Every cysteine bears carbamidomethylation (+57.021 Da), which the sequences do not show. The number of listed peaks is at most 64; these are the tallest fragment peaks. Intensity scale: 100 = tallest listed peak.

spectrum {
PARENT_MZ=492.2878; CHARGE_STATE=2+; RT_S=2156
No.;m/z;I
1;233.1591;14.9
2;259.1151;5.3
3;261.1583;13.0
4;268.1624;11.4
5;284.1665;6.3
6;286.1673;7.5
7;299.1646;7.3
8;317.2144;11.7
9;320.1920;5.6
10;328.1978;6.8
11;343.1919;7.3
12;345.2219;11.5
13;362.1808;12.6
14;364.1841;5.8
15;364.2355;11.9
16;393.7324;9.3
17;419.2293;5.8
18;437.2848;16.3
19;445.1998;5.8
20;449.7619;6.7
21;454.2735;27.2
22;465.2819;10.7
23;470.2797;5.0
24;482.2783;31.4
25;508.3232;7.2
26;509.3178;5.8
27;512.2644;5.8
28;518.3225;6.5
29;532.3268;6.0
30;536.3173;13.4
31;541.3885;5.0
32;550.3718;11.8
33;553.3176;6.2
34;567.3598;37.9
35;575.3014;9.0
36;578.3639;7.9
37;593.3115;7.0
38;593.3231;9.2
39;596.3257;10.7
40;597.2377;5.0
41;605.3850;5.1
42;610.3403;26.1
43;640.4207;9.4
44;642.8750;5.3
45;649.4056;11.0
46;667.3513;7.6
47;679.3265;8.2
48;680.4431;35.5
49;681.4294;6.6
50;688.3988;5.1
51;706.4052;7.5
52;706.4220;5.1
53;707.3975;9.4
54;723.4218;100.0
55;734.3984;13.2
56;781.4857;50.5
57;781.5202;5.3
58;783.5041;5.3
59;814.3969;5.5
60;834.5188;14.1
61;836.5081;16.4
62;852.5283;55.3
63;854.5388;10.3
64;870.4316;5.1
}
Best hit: FLLQHLGR
Match confidence: very strong, 99%
Alternative assignments: none found
Molecular formula: C46H74N14O10
Calculated mass: 982.5712 Da
Mass error: -10.3 ppm
Backbone bonds with an ion: 5 of 7
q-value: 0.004
Protein match: Phosphatidylinositol 3-kinase regulatory subunit beta (PIK3R2, O00459)
Location: 224-231
Organism: Homo sapiens
Order not shown by the fragments: L6-R8
Ions assigned:
- 345.2219: y3
- 482.2783: y4
- 610.3403: y5
- 723.4218: y6
- 836.5081: y7
- 261.1583: b2
- 328.1978: y3-NH3
- 593.3115: y5-NH3
- 706.4052: y6-NH3
- 233.1591: a2

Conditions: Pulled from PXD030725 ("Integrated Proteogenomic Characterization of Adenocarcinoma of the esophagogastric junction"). Sample: Homo sapiens. Peptides were produced with trypsin as the protease. Mass spectrometer: autoflex.